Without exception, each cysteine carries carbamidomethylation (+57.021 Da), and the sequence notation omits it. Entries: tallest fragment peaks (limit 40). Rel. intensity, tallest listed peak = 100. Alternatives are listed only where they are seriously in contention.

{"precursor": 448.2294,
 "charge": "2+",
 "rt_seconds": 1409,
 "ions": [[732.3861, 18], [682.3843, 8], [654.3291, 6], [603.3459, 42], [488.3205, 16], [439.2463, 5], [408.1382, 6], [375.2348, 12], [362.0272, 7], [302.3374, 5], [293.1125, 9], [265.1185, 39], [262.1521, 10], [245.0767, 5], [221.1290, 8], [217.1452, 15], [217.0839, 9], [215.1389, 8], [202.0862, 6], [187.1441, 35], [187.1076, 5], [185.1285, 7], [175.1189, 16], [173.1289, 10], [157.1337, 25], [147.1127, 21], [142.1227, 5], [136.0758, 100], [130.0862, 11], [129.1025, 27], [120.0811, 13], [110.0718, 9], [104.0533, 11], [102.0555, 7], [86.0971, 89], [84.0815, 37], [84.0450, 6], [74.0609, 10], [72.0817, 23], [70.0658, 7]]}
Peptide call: YEDLISR - almost certain
Error: -0.5 ppm
Matched intensity: 54%
Bond coverage: 6 of 6
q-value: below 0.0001
Precursor neutral mass: 894.444 Da
Assignments:
- y1, 175.1189
- y2, 262.1521
- y3, 375.2348
- y4, 488.3205
- y5, 603.3459
- y6, 732.3861
- b2, 293.1125
- b3, 408.1382
- a2, 265.1185
- ED-CO internal, 217.0839
- ED internal, 245.0767
- imm E-H2O, 84.0450
- imm L/I, 86.0971
- imm E, 102.0555
- imm Y, 136.0758

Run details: The specimen is from Giardia duodenalis assemblage B. The sample: strain: WBC6; material: trophozoites; genotype: wild type (untransfected); medium: modified TYI-S-33. Protease for the digest: trypsin. Instrument and fragmentation method: Q Exactive HF, HCD.